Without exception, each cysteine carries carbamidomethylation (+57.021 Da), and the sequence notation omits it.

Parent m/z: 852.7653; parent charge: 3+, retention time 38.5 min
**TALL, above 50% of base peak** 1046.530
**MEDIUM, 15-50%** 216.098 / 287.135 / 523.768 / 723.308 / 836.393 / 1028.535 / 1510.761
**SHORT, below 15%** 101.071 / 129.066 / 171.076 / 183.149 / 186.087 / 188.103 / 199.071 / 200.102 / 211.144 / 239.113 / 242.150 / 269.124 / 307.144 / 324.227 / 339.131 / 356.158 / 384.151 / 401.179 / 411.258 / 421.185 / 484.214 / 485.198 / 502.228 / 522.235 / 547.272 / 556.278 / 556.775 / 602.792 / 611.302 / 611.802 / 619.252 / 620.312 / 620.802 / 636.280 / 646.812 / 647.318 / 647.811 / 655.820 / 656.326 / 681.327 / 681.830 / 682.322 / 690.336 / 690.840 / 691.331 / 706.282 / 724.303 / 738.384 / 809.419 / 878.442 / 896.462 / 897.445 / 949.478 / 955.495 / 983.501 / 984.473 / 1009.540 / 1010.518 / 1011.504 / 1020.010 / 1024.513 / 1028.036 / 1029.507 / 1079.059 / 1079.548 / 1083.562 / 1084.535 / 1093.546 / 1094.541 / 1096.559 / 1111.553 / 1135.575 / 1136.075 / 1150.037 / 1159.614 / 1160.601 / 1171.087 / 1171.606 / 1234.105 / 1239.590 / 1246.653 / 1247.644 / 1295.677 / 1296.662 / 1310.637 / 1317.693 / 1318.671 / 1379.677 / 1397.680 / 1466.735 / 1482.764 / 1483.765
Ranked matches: {"TNANTPDRLQQASLPLLSNTNCK": "99%"}
Modifications: only the fixed ones; Chemical formula: C105H178N34O38S; Mass error: -0.8 ppm; Bonds covered: 17 of 22; From protein: Chymotrypsinogen A (P00766); Protein positions: 147-169; Measured neutral mass: 2555.274 Da
Fragment annotation: [(1046.53, "y9"), (216.10, "b2"), (723.31, "y6"), (836.39, "y7"), (1028.54, "y9-H2O"), (1510.76, "b14"), (523.77, "y9++"), (287.14, "b3"), (183.15, "LP-CO internal"), (211.14, "LP internal"), (1483.77, "a14 isotope"), (1029.51, "y9-NH3"), (1111.55, "b10"), (949.48, "y8"), (502.23, "b5"), (1482.76, "a14"), (1246.65, "y11"), (401.18, "b4"), (1397.68, "b13"), (307.14, "y2"), (1028.04, "y18++"), (522.24, "y4"), (1159.61, "y10"), (421.19, "y3"), (188.10, "a2"), (690.84, "b13-NH3++"), (1094.54, "b10-H2O isotope"), (269.12, "b3-H2O"), (636.28, "y5"), (690.34, "b13-H2O++"), (101.07, "imm Q"), (620.31, "b11++"), (738.38, "PDRLQQ internal"), (983.50, "b9"), (1093.55, "b10-H2O"), (1379.68, "b13-H2O"), (1317.69, "y12"), (485.20, "b5-NH3"), (611.80, "b11-NH3++"), (324.23, "LPL internal"), (384.15, "b4-NH3"), (1171.09, "y21++"), (656.33, "b12++ isotope"), (186.09, "NA internal"), (955.50, "a9"), (647.32, "b12-NH3++"), (655.82, "b12++"), (1135.58, "y20++"), (706.28, "y6-NH3"), (547.27, "b10-H2O++"), (242.15, "LQ internal"), (611.30, "b11-H2O++"), (199.07, "b2-NH3"), (619.25, "y5-NH3"), (1239.59, "b11"), (411.26, "SLPL internal"), (1083.56, "a10"), (646.81, "b12-H2O++"), (200.10, "QA internal"), (556.28, "b10++"), (484.21, "b5-H2O"), (1310.64, "b12")]

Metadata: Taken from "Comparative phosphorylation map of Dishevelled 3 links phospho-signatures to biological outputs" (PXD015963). The sample material stems from Homo sapiens. Recorded for this sample: strain: HEK293T; material: cells, anti-FLAG immunoprecipitate (DVL3 gel band); genotype: FLAG-DVL3 overexpression; treatment: CK2α co-expression; extract: unenriched digest. The proteins underwent trypsin digestion. Fragment spectra were generated by HCD and measured on LTQ Orbitrap Elite.